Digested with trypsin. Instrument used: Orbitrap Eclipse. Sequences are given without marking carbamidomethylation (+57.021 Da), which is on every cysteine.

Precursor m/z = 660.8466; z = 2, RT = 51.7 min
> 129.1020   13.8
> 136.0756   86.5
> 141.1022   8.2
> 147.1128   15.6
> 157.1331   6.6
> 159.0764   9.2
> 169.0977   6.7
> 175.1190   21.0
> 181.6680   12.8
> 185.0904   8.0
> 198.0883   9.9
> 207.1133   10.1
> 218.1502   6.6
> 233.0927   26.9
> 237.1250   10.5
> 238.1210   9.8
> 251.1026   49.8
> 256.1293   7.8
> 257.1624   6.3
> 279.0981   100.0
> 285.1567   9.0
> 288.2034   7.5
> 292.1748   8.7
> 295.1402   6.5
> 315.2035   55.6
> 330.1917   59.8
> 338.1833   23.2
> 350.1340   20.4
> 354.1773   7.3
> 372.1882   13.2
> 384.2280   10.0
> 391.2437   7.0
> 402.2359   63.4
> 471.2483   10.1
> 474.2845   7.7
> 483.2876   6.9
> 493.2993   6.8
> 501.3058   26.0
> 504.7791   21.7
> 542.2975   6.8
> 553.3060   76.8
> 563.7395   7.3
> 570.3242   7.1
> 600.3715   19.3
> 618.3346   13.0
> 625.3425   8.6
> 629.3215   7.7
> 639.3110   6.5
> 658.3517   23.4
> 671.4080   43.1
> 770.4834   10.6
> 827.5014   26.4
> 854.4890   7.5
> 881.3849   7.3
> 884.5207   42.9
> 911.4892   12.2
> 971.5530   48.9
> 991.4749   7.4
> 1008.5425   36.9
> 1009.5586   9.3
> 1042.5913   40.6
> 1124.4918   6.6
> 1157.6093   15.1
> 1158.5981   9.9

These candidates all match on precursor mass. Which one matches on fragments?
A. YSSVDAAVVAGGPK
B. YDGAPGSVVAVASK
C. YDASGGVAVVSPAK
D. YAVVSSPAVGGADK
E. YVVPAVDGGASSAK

It is C, YDASGGVAVVSPAK. Series b and y, matched ions: 3 for A, 4 for B, 15 for C, 2 for D and 3 for E.

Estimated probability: 99%
Interpreted peaks: 279.0981 is b2, 136.0756 is Imm-Y, 402.2359 is y4, 315.2035 is y3, 251.1026 is a2, 971.5530 is y11, 671.4080 is y7, 884.5207 is y10, 1042.5913 is y12, 827.5014 is y9, 501.3058 is y5, 350.1340 is b3, 600.3715 is y6, 147.1128 is y1, 1157.6093 is y13, 129.1020 is y1-18, 770.4834 is y8, 384.2280 is y4-18, 238.1210 is internal SPA-18, 159.0764 is internal AS, 285.1567 is internal GGVA, 141.1022 is internal PA-28, 185.0904 is internal SP, 256.1293 is internal SPA, 169.0977 is internal PA, 218.1502 is y2